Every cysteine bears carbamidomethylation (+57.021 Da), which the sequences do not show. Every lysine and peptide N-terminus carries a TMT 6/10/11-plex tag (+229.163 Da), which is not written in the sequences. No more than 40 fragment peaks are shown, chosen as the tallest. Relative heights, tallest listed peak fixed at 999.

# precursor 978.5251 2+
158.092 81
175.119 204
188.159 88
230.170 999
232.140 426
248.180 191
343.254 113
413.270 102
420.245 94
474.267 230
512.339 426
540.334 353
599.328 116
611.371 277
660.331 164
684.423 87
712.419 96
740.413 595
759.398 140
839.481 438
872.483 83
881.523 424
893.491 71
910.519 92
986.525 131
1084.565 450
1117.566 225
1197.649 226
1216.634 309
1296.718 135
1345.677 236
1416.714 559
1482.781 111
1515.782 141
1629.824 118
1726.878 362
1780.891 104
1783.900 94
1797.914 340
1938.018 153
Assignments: 175.119: y1, 232.140: y2, 474.267: y4, 660.331: y6, 759.398: y7, 872.483: y8, 986.525: y9, 1117.566: y10, 1216.634: y11, 1345.677: y12, 1416.714: y13, 1515.782: y14, 1629.824: y15, 540.334: b3, 611.371: b4, 740.413: b5, 839.481: b6, 1084.565: b8, 1197.649: b9, 1296.718: b10, 1482.781: b12, 158.092: y1-17, 413.270: a2, 512.339: a3, 712.419: a5, 230.170: whole tag
Candidate sequences: {"PNVAEVMNIVGEIEGR": "99%"}
Mods: only the fixed ones; Chemical formula: C81[13C]4H143N22[15N]O27S; Precursor mass error: +0.4 ppm; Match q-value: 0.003; Species: Staphylococcus aureus; Precursor neutral mass: 1955.036 Da

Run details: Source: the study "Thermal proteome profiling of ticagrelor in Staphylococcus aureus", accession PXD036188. Taxon: Staphylococcus aureus. Conditions of this sample: tmt mix: ticagrelor doses and temperatures (2D thermal proteome profiling). Protein digestion was performed with trypsin. Acquisition was done on Q Exactive.